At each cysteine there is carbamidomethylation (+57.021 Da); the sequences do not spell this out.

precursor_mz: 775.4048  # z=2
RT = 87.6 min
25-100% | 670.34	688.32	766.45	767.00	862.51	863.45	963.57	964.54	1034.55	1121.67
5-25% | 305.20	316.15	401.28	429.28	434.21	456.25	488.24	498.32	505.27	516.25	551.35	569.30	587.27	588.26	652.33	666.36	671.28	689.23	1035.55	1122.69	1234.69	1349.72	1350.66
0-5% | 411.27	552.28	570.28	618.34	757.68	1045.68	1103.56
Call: TVDLSATPFIAESAK
Match probability: 0.99
Mods: none; Chemical formula: C69H112N16O24; Mass error: -5.5 ppm; Share of listed intensity explained: 88%; Bond coverage: 10 of 14; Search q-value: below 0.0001; Species: Prymnesium parvum; Observed mass: 1548.795 Da; Residues whose order the peaks leave open: T1-V2, P8-F9, S13-K15
Identified fragments: 305.20 (y3) | 316.15 (b3) | 401.28 (a4) | 411.27 (b4-H2O) | 429.28 (b4) | 434.21 (y4) | 498.32 (b5-H2O) | 505.27 (y5) | 516.25 (b5) | 569.30 (b6-H2O) | 587.27 (b6) | 588.26 (b6 M+1) | 618.34 (y6) | 666.36 (y13-H2O++) | 670.34 (b7-H2O) | 671.28 (b7-H2O M+1) | 688.32 (b7) | 689.23 (b7 M+1) | 766.45 (p-H2O++) | 862.51 (y8) | 863.45 (y8 M+1) | 963.57 (y9) | 964.54 (y9 M+1) | 1034.55 (y10) | 1035.55 (y10 M+1) | 1045.68 (b10) | 1103.56 (y11-H2O) | 1121.67 (y11) | 1122.69 (y11 M+1) | 1234.69 (y12) | 1349.72 (y13) | 1350.66 (y13 M+1)

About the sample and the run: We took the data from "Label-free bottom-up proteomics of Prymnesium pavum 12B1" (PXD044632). Source organism: Prymnesium parvum. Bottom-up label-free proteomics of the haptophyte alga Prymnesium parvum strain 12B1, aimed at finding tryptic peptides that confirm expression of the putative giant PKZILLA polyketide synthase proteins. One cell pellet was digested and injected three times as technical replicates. The sample: strain: 12B1; material: lyophilized cell pellet; extract: tryptic peptides (urea/SDS lysate). Proteins were subjected to digestion with trypsin. Measured on Orbitrap Fusion (CID). Fragments were measured at unit resolution, so match them within 0.5 m/z.